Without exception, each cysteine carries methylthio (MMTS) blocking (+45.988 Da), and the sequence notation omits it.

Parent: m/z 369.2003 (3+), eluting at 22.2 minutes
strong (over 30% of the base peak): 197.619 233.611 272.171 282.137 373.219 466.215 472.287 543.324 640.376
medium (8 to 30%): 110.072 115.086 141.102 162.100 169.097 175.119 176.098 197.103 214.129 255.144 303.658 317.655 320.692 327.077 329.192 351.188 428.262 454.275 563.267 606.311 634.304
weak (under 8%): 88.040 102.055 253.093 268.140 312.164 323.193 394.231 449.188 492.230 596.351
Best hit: GRHDPAVTPR, 0.99
Modifications: none
Molecular formula: C46H76N18O14
Monoisotopic mass: 1104.5788 Da
Precursor error: +0.2 ppm
Matched intensity: 84%
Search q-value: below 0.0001
From protein: Chorismate synthase ARO2 (ARO2, P28777)
Protein positions: 336-345
Taxon: Saccharomyces cerevisiae
Measured neutral mass: 1104.579 Da
Order not fixed by the main ion series: G1-R2
Fragment assignments: 175.12 = y1, 272.17 = y2, 373.22 = y3, 472.29 = y4, 543.32 = y5, 640.38 = y6, 320.69 = y6(2+), 214.13 = b2, 351.19 = b3, 176.10 = b3(2+), 466.22 = b4, 233.61 = b4(2+), 563.27 = b5, 282.14 = b5(2+), 634.30 = b6, 317.66 = b6(2+), 255.14 = y2-NH3, 454.28 = y4-H2O, 197.10 = b2-NH3, 449.19 = b4-NH3, 323.19 = a3, 606.31 = a6, 141.10 = int(PA-CO), 169.10 = int(PA), 253.09 = int(HD), 88.04 = imm(D), 110.07 = imm(H)

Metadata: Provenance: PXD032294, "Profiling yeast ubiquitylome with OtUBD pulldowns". The sample material stems from Saccharomyces cerevisiae. Conditions of this sample: material: whole cell lysate, affinity pulldown eluate; medium: YPD; time: mid-exponential phase. Protease used: trypsin. Recorded on Q Exactive.